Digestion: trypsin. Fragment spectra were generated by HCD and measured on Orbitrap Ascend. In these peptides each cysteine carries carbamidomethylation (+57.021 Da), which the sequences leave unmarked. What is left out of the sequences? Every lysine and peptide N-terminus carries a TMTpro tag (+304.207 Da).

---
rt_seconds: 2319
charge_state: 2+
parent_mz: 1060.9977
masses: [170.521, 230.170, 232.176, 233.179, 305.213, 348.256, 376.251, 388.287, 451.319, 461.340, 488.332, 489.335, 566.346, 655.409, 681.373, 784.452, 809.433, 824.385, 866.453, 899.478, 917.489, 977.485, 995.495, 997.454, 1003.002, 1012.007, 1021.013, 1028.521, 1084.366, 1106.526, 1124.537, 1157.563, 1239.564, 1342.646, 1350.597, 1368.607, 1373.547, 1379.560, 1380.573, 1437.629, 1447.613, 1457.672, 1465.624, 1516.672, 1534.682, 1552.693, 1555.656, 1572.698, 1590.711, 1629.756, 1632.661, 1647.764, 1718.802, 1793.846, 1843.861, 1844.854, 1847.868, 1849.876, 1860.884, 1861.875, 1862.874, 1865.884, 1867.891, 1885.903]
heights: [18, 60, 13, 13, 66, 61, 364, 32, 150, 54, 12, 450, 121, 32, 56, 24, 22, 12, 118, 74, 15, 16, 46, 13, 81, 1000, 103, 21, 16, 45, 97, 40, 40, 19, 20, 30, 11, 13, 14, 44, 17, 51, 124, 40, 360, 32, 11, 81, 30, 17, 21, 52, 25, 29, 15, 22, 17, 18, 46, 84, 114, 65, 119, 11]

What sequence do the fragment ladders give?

The neutral mass calculated from the precursor m/z 1060.9977 and charge 2+ is 2119.981 Da.

The y ions, taken from the C-terminus, build up from water plus a proton (19.018):
y1 451.319: +432.301 = K(+304.21)
y2 566.346: +115.027 = D
y3 681.373: +115.027 = D
y4 809.433: +128.060 = Q
y5 866.453: +57.020 = G
y6 995.495: +129.042 = E
y7 1124.537: +129.042 = E
y8 1239.564: +115.027 = D
y9 1368.607: +129.043 = E
y ion 1632.661: +264.054 = an unresolved gap
The last y ion falls 488.33 short of MH+, which corresponds to a gap consistent with A + L/I, after taking off the terminal +304.21

Beginning at a proton (1.007), read the b ions from the N-terminus:
b1 376.251: +375.244 = A with the terminal +304.21
b2 489.335: +113.084 = L/I
b ion 997.454: +508.119 = an unresolved gap
b ion 1555.656: +558.202 = an unresolved gap
From the final b ion to the whole peptide (MH+ minus water): 547.32 = a gap consistent with D + K(+304.21)

Together the steps give AL{264.054}EDEEGQDDK, with each open stretch written as its mass. I and L are not distinguished.

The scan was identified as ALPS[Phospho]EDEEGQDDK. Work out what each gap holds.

264.054 = PS[Phospho] (calculated 264.051)
Its calculated mass is 2119.981 Da, and the precursor gives 2119.981.

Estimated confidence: 99%
Explained peaks:
m/z 305.21: whole tag
m/z 348.26: a1
m/z 376.25: b1
m/z 451.32: y1
m/z 461.34: a2
m/z 489.34: b2
m/z 566.35: y2
m/z 655.41: b4-H3PO4
m/z 681.37: y3
m/z 784.45: b5-H3PO4
m/z 809.43: y4
m/z 824.39: y12-H3PO4^2
m/z 866.45: y5
m/z 899.48: b6-H3PO4
m/z 977.49: y6-H2O
m/z 995.50: y6
m/z 997.45: b6
m/z 1012.01: prec-H3PO4^2
m/z 1028.52: b7-H3PO4
m/z 1106.53: y7-H2O
m/z 1124.54: y7
m/z 1157.56: b8-H3PO4
m/z 1239.56: y8
m/z 1342.65: b10-H3PO4
m/z 1350.60: y9-H2O
m/z 1368.61: y9
m/z 1437.63: y10-H3PO4
m/z 1457.67: b11-H3PO4
m/z 1534.68: y11-H3PO4
m/z 1555.66: b11
m/z 1572.70: b12-H3PO4
m/z 1632.66: y11
m/z 1647.76: y12-H3PO4